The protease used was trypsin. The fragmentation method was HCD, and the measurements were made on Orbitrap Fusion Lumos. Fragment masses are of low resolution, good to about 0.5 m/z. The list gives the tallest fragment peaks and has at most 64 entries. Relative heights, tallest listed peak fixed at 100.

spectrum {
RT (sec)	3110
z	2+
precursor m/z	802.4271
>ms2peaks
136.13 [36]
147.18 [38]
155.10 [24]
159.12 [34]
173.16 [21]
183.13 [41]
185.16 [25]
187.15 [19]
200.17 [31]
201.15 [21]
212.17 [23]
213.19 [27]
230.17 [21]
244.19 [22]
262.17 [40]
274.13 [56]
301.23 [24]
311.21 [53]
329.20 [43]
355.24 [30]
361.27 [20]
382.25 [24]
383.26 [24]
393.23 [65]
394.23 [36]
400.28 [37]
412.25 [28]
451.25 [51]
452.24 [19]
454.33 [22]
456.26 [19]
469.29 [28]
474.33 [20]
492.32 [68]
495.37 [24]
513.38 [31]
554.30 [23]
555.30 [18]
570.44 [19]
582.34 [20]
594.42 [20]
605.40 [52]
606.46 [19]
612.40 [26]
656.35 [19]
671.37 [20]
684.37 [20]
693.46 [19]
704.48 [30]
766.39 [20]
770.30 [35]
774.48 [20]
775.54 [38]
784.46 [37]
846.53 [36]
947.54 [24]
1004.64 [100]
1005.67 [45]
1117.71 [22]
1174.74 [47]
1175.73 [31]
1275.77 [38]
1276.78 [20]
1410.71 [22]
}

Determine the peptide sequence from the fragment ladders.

Since the precursor at m/z 802.4271 has charge 2+, its neutral mass is 1602.840 Da.

y ladder, starting at 19.018 for water plus a proton, read from the C-terminus:
y1 147.18: +128.16 = K/Q
y2 262.17: +114.99 = D
y3 393.23: +131.06 = M
y4 492.32: +99.09 = V
y5 605.40: +113.08 = L/I
y6 704.48: +99.08 = V
y7 775.54: +71.06 = A
y8 846.53: +70.99 = A
y9 947.54: +101.01 = T
y10 1004.64: +57.10 = G
y11 1117.71: +113.07 = L/I
y12 1174.74: +57.03 = G
y13 1275.77: +101.03 = T
Gap from the last y ion to MH+: 328.08 = a stretch that the mass alone does not identify

From the N-terminus, the b series, with one proton (1.007) as its origin:
b2 201.15: +200.14 = a gap that may be A + E, or L/I + S, or T + V (this step gives no order)
b3 329.20: +128.05 = K/Q

Result: {200.14}(K/Q)TGLGTAAVLVMD(K/Q), incomplete where a mass is shown. Each L may be isoleucine.

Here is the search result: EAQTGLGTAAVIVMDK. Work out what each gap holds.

Gap 200.14 -> EA (200.080)
Peptide mass: 1602.829 Da (calculated).

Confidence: near certain, 99%
Assignments:
- 1004.64: y10+
- 492.32: y4+
- 393.23: y3+
- 311.21: b3-H2O+
- 605.40: y5+
- 1174.74: y12+
- 1005.67: y10+ isotope
- 329.20: b3+
- 183.13: b2-H2O+
- 262.17: y2+
- 147.18: y1+
- 1275.77: y13+
- 775.54: y7+
- 846.53: y8+
- 1175.73: y12+ isotope
- 704.48: y6+
- 469.29: b5-H2O+
- 412.25: b4-H2O+
- 301.23: a3+
- 947.54: y9+
- 244.19: y2-H2O+
- 1117.71: y11+
- 173.16: a2+
- 201.15: b2+
- 582.34: b6-H2O+
- 1276.78: y13+ isotope
- 474.33: y4-H2O+ or y9++
- 693.46: y14-H2O++
- 606.46: y5+ isotope